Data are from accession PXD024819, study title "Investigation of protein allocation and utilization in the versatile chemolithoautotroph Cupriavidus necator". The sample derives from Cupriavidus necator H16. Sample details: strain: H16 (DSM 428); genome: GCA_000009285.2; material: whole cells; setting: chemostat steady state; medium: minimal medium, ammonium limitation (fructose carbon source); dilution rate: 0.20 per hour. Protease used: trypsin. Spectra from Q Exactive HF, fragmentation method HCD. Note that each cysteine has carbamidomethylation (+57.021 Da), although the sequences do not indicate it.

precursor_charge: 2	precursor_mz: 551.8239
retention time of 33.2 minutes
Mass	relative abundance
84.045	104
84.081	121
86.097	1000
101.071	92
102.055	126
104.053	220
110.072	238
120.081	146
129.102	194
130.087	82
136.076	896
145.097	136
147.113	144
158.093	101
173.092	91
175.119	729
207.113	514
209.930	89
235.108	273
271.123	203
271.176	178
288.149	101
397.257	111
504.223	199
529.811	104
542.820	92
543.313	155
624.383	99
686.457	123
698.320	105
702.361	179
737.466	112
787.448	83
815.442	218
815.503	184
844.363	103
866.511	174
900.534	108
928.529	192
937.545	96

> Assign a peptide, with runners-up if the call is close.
{"MRETLAILR": "99%"}

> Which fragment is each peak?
{"immonium E-H2O": 84.045, "immonium L/I": 86.097, "immonium E": 102.055, "immonium M": 104.053, "y1-NH3": 158.093, "y1": 175.119, "b2-NH3": 271.123, "y2-NH3": 271.176, "b2": 288.149, "p-H2O^2": 542.820, "p-NH3^2": 543.313, "y6": 686.457, "b6": 702.361, "a7": 787.448, "b7": 815.442, "y7": 815.503, "a8": 900.534, "b8": 928.529}

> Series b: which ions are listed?
b2, b6, b7 and b8.

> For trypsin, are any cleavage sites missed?
Count: 1. Location: after R2.